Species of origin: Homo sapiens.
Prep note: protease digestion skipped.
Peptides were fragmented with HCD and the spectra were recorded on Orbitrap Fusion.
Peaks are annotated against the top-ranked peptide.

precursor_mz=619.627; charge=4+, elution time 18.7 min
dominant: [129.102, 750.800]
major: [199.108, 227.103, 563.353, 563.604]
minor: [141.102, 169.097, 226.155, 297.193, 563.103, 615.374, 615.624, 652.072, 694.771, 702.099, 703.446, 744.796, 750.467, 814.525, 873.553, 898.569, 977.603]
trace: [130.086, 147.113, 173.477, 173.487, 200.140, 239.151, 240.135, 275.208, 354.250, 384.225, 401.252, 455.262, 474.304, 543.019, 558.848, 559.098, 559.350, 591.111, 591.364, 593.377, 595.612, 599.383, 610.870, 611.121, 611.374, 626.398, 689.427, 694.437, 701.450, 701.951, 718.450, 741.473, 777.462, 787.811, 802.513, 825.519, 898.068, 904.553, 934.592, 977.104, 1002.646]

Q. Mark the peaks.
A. 129.102 y1-H2O+, 199.108 a2+, 227.103 b2+, 615.624 p-NH3++++ M+1, 297.193 PAK internal, 694.771 y20+++ M+1, 615.374 p-NH3++++, 703.446 y6+, 563.103 y22++++, 750.467 y22+++, 873.553 y8+, 455.262 PAKSA internal, 898.068 y17++, 147.113 y1+, 474.304 y4+, 701.951 y13++ M+1, 701.450 y13++, 275.208 y2+, 694.437 y20+++, 626.398 PKKGSK internal, 401.252 KKGS internal, 977.104 y19++, 384.225 PAKS internal, 240.135 APA internal, 802.513 y7+, 354.250 PKK internal, 543.019 y15+++, 130.086 y1-NH3+

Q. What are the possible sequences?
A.
1) PEPAKSAPAPKKGSKKAVTKAQKK 0.99